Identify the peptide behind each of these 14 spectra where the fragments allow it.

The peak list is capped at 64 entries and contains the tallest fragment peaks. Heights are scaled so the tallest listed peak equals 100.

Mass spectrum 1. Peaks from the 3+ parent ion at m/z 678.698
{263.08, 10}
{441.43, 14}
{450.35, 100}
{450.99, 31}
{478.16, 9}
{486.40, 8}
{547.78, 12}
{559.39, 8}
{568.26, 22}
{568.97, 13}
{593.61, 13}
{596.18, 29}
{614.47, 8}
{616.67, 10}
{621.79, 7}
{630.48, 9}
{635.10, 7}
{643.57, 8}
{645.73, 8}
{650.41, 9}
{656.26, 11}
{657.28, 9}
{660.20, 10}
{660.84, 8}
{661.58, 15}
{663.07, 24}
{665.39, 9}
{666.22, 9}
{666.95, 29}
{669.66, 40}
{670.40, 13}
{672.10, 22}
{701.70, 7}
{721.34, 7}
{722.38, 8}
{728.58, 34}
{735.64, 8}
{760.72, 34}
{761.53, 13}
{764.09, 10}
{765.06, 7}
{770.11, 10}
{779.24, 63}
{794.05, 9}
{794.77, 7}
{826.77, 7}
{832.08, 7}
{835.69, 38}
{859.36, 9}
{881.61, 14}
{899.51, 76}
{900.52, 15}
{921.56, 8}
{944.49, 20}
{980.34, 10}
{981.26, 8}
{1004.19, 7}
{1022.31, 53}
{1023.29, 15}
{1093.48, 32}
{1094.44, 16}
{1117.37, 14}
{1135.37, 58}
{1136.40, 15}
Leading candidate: VSIDASGGDYGIPTTIVAGIK
Est. probability: 90%
Also possible: none in contention
Explained intensity: 37%
Cleavages seen: 3 of 20
Measured neutral mass: 2033.072 Da
Stretches of unproven order: V1-G11, P13-I20
Assignments:
899.51 y9
450.35 y9(2+)
1022.31 b11
1135.37 b12
568.26 b12(2+)
944.49 b20(2+)
665.39 y13-H2O(2+)
722.38 y15-H2O(2+)
1004.19 b11-H2O
1117.37 b12-H2O
559.39 b12-H2O(2+)
616.67 b13(2+) or y12(2+)
900.52 y9 isotope
1023.29 b11 isotope
1136.40 b12 isotope

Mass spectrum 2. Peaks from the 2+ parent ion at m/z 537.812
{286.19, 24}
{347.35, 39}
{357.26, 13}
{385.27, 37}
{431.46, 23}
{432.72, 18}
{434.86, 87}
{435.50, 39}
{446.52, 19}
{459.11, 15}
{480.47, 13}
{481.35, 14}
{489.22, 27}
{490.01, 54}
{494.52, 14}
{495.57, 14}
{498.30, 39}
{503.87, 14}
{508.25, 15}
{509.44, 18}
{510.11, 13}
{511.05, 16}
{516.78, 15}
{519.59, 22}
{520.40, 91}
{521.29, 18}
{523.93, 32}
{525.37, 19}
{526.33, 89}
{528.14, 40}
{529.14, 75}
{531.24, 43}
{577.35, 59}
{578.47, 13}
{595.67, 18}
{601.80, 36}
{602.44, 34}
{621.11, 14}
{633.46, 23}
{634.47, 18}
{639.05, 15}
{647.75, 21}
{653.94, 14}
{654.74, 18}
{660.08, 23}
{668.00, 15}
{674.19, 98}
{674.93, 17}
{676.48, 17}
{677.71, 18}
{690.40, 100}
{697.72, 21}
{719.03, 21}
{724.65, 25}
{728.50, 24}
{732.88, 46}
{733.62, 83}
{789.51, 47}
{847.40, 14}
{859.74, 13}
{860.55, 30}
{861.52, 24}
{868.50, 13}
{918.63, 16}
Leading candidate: VGEVIMVTVK
Est. probability: 90%
Also possible: none in contention
Explained intensity: 25%
Cleavages seen: 5 of 9
Measured neutral mass: 1073.609 Da
Stretches of unproven order: V1-G2, M6-V7, T8-K10
Assignments:
347.35 y3
577.35 y5
690.40 y6
789.51 y7
918.63 y8
286.19 b3
385.27 b4
498.30 b5
728.50 b7
357.26 a4
529.14 precursor-H2O(2+)
578.47 y5 isotope

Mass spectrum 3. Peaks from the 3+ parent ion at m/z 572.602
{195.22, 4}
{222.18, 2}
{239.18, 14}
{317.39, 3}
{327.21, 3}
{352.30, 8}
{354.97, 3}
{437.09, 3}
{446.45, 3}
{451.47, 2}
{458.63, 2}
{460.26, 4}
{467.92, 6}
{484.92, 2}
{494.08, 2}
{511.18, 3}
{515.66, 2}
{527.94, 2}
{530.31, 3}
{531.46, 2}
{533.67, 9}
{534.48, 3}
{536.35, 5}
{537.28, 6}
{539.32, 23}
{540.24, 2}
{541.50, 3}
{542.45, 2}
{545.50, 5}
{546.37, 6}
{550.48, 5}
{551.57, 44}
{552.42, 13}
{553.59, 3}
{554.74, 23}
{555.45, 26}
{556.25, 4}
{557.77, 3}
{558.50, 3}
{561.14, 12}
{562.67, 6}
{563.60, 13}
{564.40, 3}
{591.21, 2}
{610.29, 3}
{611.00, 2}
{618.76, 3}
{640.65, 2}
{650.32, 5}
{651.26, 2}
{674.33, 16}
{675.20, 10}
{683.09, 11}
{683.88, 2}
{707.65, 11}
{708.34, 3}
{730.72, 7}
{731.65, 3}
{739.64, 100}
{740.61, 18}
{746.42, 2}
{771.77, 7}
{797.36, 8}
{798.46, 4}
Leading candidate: THLQQSSHFNVM(+15.99)DR
Est. probability: 99%
Also possible: none in contention
Explained intensity: 41%
Cleavages seen: 7 of 13
Measured neutral mass: 1714.784 Da
Stretches of unproven order: S6-H8, V11-R14
Assignments:
536.35 y4
650.32 y5
797.36 y6
554.74 y9(2+)
683.09 y11(2+)
739.64 y12(2+)
539.32 y13(3+)
239.18 b2
352.30 b3
533.67 b9(2+)
651.26 y5 isotope
798.46 y6 isotope

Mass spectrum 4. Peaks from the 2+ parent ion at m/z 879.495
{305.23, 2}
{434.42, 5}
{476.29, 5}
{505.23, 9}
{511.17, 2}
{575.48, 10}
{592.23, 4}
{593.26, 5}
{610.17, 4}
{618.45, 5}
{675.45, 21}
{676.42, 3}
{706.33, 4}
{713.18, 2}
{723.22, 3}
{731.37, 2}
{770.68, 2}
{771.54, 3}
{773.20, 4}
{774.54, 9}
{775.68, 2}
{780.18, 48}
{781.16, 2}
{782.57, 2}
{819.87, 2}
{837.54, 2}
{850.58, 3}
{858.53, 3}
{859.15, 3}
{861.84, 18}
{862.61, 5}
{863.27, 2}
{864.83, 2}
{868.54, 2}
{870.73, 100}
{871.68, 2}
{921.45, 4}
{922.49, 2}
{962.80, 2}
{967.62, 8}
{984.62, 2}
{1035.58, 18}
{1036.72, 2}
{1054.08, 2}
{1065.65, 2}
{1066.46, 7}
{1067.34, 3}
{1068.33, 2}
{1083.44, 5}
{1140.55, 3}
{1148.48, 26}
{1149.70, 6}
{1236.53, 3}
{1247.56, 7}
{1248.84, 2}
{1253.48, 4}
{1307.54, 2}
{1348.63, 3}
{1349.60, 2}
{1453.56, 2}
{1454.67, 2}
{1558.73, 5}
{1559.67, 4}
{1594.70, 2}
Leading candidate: QAPLTVINFVGLAEGTK
Est. probability: 99%
Also possible: none in contention
Explained intensity: 77%
Cleavages seen: 12 of 16
Measured neutral mass: 1756.975 Da
Stretches of unproven order: Q1-A2, P3-L4, G15-K17
Assignments:
305.23 y3
434.42 y4
505.23 y5
618.45 y6
675.45 y7
774.54 y8
921.45 y9
1035.58 y10
1148.48 y11
1247.56 y12
1348.63 y13
1558.73 y15
780.18 y15(2+)
610.17 b6
723.22 b7
837.54 b8
1083.44 b10
1140.55 b11
592.23 b6-H2O
593.26 b6-NH3
706.33 b7-NH3
967.62 b9-NH3
1065.65 b10-H2O
1066.46 b10-NH3
1236.53 b12-NH3
870.73 precursor-H2O(2+)
676.42 y7 isotope
775.68 y8 isotope
922.49 y9 isotope
1036.72 y10 isotope
1067.34 b10-NH3 isotope
1349.60 y13 isotope
1559.67 y15 isotope

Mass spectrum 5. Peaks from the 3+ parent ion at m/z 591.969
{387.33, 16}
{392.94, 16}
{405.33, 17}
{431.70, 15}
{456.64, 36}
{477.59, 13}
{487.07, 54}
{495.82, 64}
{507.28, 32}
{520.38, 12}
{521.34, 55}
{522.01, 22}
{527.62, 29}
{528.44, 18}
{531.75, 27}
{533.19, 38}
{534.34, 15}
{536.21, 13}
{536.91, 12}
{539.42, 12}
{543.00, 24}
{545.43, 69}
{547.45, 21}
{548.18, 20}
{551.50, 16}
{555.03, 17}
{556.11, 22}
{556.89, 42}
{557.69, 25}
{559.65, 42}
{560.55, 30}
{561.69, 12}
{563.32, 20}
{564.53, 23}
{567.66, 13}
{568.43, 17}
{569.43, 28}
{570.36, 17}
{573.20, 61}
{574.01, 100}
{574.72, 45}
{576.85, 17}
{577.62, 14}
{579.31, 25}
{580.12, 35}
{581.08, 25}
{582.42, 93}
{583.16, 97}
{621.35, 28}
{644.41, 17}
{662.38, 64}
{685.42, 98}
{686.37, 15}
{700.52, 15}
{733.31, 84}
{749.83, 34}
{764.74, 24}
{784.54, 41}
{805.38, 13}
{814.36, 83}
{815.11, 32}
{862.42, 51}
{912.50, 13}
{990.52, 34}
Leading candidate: TKQEVVVQEAEQEEK
Est. probability: 99%
Also possible: none in contention
Explained intensity: 44%
Cleavages seen: 9 of 14
Measured neutral mass: 1772.885 Da
Stretches of unproven order: T1-V6
Assignments:
405.33 y3
533.19 y4
662.38 y5
733.31 y6
862.42 y7
431.70 y7(2+)
990.52 y8
495.82 y8(2+)
545.43 y9(2+)
784.54 b7
392.94 b7(2+)
912.50 b8
456.64 b8(2+)
521.34 b9(2+)
556.89 b10(2+)
621.35 b11(2+)
749.83 b13(2+)
814.36 b14(2+)
568.43 b5-H2O
644.41 y11(2+) or y5-H2O
685.42 b6 or b12(2+)
534.34 y4 isotope

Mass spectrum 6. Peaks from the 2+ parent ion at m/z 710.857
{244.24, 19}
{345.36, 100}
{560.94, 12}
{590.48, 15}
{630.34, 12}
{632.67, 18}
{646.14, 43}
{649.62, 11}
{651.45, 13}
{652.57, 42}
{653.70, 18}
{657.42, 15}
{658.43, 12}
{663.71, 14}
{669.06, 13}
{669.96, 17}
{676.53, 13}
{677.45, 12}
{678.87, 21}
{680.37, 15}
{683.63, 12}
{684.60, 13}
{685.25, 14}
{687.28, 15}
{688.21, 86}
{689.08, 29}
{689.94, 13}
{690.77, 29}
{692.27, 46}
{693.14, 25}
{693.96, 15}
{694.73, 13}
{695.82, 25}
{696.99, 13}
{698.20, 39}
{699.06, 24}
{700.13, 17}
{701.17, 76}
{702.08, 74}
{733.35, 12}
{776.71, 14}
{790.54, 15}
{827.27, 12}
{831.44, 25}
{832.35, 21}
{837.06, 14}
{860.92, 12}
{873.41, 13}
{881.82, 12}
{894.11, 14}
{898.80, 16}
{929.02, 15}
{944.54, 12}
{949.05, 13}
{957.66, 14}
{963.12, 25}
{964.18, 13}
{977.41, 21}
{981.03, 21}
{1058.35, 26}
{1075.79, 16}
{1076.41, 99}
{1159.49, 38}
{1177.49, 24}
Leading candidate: VDDM(+15.99)LIEMITPK
Est. probability: 99%
Also possible: none in contention
Explained intensity: 22%
Cleavages seen: 4 of 11
Measured neutral mass: 1419.699 Da
Stretches of unproven order: V1-M4, I6-I9, P11-K12
Assignments:
244.24 y2
345.36 y3
831.44 y7
944.54 y8
1076.41 b9
1177.49 b10
685.25 b6-H2O
1159.49 b10-H2O

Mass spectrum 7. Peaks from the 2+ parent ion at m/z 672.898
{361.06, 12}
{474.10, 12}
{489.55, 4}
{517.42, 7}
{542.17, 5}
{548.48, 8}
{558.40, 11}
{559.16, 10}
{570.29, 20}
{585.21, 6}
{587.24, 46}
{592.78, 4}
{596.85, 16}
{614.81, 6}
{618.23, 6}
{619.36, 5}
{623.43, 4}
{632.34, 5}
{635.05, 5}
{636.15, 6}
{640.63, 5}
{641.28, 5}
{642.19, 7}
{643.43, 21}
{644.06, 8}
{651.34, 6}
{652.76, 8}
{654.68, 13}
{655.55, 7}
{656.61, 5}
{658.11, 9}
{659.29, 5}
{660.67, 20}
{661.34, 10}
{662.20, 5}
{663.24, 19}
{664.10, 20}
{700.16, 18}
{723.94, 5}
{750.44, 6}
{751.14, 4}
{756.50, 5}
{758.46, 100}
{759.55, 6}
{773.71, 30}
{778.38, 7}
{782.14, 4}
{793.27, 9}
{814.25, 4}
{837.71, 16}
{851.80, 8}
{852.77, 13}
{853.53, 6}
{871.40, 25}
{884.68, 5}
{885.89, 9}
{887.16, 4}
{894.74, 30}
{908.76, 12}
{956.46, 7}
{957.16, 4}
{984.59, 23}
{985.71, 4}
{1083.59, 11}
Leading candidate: FNVLIPNTIVSK
Est. probability: 90%
Also possible: none in contention
Explained intensity: 40%
Cleavages seen: 5 of 11
Measured neutral mass: 1343.781 Da
Stretches of unproven order: F1-N2, N7-K12
Assignments:
661.34 y6
758.46 y7
871.40 y8
984.59 y9
1083.59 y10
361.06 b3
474.10 b4
587.24 b5
570.29 b5-NH3
664.10 precursor-H2O(2+)
662.20 y6 isotope
759.55 y7 isotope
985.71 y9 isotope

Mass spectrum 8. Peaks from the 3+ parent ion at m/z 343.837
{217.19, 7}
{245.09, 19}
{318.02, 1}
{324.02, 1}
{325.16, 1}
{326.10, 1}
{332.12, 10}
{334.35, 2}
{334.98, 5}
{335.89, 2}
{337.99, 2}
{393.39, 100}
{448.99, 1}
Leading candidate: DEPEQQKR
Est. probability: 60%
Also possible: none in contention
Measured neutral mass: 1028.489 Da
Assignments:
393.39 y6(2+)
245.09 b2
217.19 a2

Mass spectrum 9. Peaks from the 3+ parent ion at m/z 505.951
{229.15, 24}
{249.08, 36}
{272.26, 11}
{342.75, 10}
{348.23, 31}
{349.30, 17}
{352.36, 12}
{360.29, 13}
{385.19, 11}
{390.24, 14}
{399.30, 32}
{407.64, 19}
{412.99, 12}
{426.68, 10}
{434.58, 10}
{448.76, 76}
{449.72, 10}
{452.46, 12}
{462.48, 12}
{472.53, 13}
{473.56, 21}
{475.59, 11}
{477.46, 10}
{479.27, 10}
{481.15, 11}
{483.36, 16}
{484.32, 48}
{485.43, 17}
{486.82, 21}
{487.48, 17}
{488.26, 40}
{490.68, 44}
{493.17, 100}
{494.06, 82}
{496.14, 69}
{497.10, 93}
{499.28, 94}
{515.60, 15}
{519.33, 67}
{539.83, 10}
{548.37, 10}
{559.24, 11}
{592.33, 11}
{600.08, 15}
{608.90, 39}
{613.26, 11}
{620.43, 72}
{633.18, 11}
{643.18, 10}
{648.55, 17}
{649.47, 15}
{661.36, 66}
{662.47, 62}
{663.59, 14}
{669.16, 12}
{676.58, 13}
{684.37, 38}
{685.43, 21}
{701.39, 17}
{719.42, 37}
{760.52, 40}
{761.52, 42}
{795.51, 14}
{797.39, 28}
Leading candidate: KQNIEALVTGSVEK
Est. probability: 99%
Also possible: none in contention
Explained intensity: 32%
Cleavages seen: 6 of 13
Measured neutral mass: 1514.831 Da
Stretches of unproven order: K1-I4, G10-K14
Assignments:
519.33 y5
620.43 y6
719.42 y7
360.29 y7(2+)
452.46 y9(2+)
484.32 b4
613.26 b5
684.37 b6
342.75 b6(2+)
797.39 b7
399.30 b7(2+)
448.76 b8(2+)
499.28 b9(2+)
229.15 a2
485.43 b4 isotope

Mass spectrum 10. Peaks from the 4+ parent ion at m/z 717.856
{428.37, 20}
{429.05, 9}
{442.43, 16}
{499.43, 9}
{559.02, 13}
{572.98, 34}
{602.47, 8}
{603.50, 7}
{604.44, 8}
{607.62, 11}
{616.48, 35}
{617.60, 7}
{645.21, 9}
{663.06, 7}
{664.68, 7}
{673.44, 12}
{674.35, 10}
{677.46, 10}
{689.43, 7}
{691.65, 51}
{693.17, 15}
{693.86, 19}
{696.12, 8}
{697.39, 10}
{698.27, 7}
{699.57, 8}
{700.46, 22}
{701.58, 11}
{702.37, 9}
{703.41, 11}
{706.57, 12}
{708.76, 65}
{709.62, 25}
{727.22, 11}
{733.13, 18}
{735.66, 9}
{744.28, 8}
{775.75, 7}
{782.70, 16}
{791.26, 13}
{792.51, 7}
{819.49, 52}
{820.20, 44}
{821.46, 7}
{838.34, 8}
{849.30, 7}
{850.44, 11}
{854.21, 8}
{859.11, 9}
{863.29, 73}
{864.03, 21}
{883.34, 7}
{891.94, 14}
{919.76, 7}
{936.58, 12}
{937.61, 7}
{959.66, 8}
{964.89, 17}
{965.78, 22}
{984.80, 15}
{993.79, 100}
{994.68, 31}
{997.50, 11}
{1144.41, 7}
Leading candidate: M(+15.99)M(+15.99)IHQPLGGFSGQASDIDIHAQEILK
Est. probability: 98%
Also possible: none in contention
Explained intensity: 50%
Cleavages seen: 12 of 25
Measured neutral mass: 2867.395 Da
Stretches of unproven order: I3-Q5, P6-L7, S15-D18, H20-K26
Assignments:
838.34 y7
691.65 y12(2+)
791.26 y14(2+)
819.49 y15(2+)
863.29 y16(2+)
936.58 y17(2+)
964.89 y18(2+)
993.79 y19(2+)
859.11 y24(3+)
673.44 b5
883.34 b7
442.43 b7(2+)
997.50 b9
499.43 b9(2+)
1144.41 b10
572.98 b10(2+)
616.48 b11(2+)
708.76 b13(2+)
744.28 b14(2+)
959.66 b18(2+)

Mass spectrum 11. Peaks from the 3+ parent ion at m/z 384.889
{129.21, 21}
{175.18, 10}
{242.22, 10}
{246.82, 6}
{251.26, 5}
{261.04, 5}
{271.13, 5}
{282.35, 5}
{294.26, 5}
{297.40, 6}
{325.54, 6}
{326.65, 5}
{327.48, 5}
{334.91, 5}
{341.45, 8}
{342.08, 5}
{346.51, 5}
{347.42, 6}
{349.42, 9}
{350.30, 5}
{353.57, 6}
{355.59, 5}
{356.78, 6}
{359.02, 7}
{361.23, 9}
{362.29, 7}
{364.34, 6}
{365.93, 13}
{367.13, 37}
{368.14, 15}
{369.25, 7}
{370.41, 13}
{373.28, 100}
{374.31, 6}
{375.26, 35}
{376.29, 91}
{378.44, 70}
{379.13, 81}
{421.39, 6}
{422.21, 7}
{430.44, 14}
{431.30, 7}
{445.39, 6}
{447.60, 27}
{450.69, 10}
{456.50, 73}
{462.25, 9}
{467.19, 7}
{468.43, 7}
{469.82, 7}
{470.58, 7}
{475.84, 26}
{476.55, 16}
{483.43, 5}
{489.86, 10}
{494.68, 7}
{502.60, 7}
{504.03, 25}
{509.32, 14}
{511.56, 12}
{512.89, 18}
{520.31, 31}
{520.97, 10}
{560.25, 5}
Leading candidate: IKHLTEHFK
Est. probability: 99%
Also possible: none in contention
Explained intensity: 17%
Cleavages seen: 5 of 8
Measured neutral mass: 1151.645 Da
Stretches of unproven order: H3-T5, E6-H7
Assignments:
294.26 y2
560.25 y4
456.50 y7(2+)
520.31 y8(2+)
242.22 b2
430.44 b7(2+)
504.03 b8(2+)
361.23 b3-H2O

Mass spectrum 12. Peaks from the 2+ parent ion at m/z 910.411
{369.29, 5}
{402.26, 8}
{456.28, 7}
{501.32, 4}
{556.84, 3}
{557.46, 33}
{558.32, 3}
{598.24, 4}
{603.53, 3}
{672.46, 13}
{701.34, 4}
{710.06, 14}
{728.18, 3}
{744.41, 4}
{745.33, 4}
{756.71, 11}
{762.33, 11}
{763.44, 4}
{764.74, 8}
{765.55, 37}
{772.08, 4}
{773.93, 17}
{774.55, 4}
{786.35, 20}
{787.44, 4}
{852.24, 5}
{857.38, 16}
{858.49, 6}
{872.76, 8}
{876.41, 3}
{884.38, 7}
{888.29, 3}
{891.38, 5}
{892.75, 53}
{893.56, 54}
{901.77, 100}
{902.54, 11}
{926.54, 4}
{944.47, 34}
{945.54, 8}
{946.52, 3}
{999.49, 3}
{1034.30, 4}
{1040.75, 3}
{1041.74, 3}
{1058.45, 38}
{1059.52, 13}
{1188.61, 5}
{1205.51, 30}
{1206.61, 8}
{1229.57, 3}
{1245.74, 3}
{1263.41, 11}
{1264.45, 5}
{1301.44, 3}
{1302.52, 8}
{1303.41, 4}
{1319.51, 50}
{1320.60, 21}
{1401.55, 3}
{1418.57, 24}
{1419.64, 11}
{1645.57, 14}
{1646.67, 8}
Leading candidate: SWQVNFNSANDTSGHR
Est. probability: 99%
Also possible: none in contention
Explained intensity: 71%
Cleavages seen: 13 of 15
Measured neutral mass: 1818.807 Da
Stretches of unproven order: S1-W2, G14-H15
Assignments:
369.29 y3
456.28 y4
557.46 y5
672.46 y6
786.35 y7
857.38 y8
944.47 y9
1058.45 y10
1205.51 y11
603.53 y11(2+)
1319.51 y12
1418.57 y13
710.06 y13(2+)
773.93 y14(2+)
402.26 b3
501.32 b4
762.33 b6
876.41 b7
1034.30 b9
1263.41 b11
1645.57 b15
926.54 y9-H2O
1188.61 y11-NH3
1301.44 y12-H2O
1302.52 y12-NH3
1401.55 y13-NH3
764.74 y14-H2O(2+)
598.24 b5-NH3
744.41 b6-H2O
745.33 b6-NH3
901.77 precursor-H2O(2+)
558.32 y5 isotope
763.44 b6 isotope
787.44 y7 isotope
1059.52 y10 isotope
1206.61 y11 isotope
1264.45 b11 isotope
1303.41 y12-NH3 isotope
1320.60 y12 isotope
1419.64 y13 isotope
1646.67 b15 isotope

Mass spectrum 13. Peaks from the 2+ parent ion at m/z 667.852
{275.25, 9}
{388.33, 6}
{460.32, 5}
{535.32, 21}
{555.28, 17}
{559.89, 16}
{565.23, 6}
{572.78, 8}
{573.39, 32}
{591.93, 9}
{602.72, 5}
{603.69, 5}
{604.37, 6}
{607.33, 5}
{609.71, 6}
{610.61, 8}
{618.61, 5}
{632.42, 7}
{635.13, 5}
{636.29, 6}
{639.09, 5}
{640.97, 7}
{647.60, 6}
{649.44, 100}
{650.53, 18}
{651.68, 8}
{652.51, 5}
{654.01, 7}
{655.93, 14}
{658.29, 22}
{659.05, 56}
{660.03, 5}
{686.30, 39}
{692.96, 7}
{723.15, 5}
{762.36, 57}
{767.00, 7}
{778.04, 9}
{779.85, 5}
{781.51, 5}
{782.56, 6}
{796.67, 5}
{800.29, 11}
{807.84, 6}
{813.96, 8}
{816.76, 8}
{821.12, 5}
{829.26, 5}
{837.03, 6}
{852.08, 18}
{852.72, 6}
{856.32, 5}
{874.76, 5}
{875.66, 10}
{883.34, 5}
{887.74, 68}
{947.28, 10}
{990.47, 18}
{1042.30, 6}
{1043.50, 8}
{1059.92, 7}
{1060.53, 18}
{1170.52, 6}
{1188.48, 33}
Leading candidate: DTQDLINFLQK
Est. probability: 99%
Also possible: none in contention
Explained intensity: 57%
Cleavages seen: 9 of 10
Measured neutral mass: 1333.689 Da
Stretches of unproven order: D1-T2
Assignments:
275.25 y2
388.33 y3
535.32 y4
649.44 y5
762.36 y6
875.66 y7
990.47 y8
559.89 y9(2+)
460.32 b4
573.39 b5
686.30 b6
800.29 b7
947.28 b8
1060.53 b9
1188.48 b10
555.28 b5-H2O
1043.50 b9-NH3
1170.52 b10-H2O
659.05 precursor-H2O(2+)
650.53 y5 isotope

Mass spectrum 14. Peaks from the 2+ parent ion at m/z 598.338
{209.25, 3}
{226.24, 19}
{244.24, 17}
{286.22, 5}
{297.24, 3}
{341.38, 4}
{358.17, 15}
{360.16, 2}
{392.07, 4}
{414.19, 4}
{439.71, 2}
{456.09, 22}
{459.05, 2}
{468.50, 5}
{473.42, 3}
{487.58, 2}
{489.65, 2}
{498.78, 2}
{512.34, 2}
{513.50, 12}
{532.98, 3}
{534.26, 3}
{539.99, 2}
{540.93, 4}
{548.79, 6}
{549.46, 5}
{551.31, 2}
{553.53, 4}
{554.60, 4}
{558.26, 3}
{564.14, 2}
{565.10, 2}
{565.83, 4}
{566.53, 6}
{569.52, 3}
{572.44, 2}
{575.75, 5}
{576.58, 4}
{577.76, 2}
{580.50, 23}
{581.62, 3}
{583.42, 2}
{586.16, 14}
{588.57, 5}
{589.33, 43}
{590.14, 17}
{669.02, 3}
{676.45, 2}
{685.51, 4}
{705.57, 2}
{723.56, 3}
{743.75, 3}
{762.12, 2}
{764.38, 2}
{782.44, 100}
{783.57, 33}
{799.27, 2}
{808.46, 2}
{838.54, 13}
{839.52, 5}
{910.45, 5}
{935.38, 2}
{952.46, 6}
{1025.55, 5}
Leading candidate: VADKPVIDNPK
Est. probability: 99%
Also possible: none in contention
Explained intensity: 67%
Cleavages seen: 8 of 10
Measured neutral mass: 1194.661 Da
Stretches of unproven order: V1-A2, P10-K11
Assignments:
244.24 y2
358.17 y3
473.42 y4
586.16 y5
685.51 y6
782.44 y7
910.45 y8
1025.55 y9
513.50 y9(2+)
286.22 b3
414.19 b4
723.56 b7
838.54 b8
952.46 b9
226.24 y2-H2O
764.38 y7-H2O
705.57 b7-H2O
935.38 b9-NH3
456.09 y8(2+) or y4-NH3
589.33 precursor-H2O(2+)
783.57 y7 isotope
839.52 b8 isotope

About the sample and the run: Species listed for the study: Bathymodiolus thermophilus and Bathymodiolus azoricus. Cleavage enzyme: trypsin. Fragment masses are of low resolution, good to about 0.5 m/z.